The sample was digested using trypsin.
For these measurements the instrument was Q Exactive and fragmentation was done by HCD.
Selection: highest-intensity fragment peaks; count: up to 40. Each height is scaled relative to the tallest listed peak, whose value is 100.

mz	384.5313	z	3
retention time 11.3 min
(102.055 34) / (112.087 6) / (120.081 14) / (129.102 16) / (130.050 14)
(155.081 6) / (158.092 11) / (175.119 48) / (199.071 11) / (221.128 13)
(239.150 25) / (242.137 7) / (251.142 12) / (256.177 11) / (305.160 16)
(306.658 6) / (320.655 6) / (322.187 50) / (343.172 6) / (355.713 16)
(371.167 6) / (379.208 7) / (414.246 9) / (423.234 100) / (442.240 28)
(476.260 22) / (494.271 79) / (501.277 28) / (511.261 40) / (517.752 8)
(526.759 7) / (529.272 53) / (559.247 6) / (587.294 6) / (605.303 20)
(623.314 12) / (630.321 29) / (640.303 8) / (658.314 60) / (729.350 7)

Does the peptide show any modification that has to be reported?
The answer is no.

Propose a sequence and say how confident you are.
VREGSEATFR
Assignment confidence: 0.99

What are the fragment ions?
y3 (423.234) | y4 (494.271) | b6 (658.314) | b5 (529.272) | y2 (322.187) | y1 (175.119) | b5-H2O (511.261) | Imm-E (102.055) | a6 (630.321) | a5 (501.277) | b4 (442.240) | b2-NH3 (239.150) | y4-H2O (476.260) | y5-H2O (605.303) | y2-NH3 (305.160) | b2-NH3^2 (120.081) | y5 (623.314) | b2 (256.177) | y1-NH3 (158.092) | a4 (414.246) | b6-H2O (640.303) | y9-H2O^2 (517.752) | y9^2 (526.759) | b7 (729.350) | Imm-R-NH3 (112.087) | b6-H2O^2 (320.655) | internal REG (343.172)

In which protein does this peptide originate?
Obscurin (OBSCN, Q5VST9), residues 121 to 130.

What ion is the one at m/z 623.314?
mz=623.314; ion=y5; description=the last 5 residues (EATFR), charge 1+

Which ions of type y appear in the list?
y1, y2, y3, y4, y5 and y9.

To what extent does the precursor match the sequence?
Calculated m/z 384.5316 implies an error of -0.9 ppm.